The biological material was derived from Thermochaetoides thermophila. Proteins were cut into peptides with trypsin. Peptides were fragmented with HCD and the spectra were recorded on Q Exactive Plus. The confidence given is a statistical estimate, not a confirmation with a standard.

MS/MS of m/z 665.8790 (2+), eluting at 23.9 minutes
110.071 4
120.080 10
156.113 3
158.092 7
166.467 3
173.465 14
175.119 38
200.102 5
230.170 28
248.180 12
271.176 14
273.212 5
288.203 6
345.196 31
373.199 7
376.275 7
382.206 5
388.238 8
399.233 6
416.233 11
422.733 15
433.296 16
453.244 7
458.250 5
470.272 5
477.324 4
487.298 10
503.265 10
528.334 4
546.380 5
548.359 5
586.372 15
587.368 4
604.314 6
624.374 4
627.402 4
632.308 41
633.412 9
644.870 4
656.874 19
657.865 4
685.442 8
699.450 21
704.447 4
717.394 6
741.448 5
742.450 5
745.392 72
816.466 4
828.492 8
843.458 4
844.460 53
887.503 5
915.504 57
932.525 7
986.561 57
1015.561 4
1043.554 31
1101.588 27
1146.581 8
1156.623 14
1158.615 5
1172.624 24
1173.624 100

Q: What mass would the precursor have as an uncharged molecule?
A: (m/z − 1.00728) × 2 = 1329.743 Da.

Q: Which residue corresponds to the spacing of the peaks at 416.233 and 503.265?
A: Between the peaks lies a gap of 87.032, matching serine (S), for which the residue mass is 87.032.

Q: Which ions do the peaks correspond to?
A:
745.392,b5
915.504,b7
986.561,y9
844.460,b6
632.308,b4
175.119,y1
1043.554,b8
345.196,b1
230.170,whole tag
699.450,y6
656.874,p-H2O++
271.176,y2-NH3
416.233,b2
487.298,y4
503.265,b3
388.238,a2
828.492,y7
158.092,y1-NH3
604.314,a4
288.203,y2
399.233,y3-NH3
717.394,a5
887.503,a7
470.272,y4-NH3
200.102,internal-AQ
1015.561,a8
816.466,a6

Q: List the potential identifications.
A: (+229.16)-DASELVAQLR
Assignment confidence: confident

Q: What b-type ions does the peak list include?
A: b1, b2, b3, b4, b5, b6, b7 and b8.

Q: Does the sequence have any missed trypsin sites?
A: None were missed.

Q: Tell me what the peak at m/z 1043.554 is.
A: At m/z 1043.554: b8, corresponding to the first 8 residues (DASELVAQ), charge 1+.

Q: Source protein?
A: T-complex protein 1 subunit alpha (CTHT_0036130, G0S7A2, Chaetomium thermophilum), residues 467 to 476.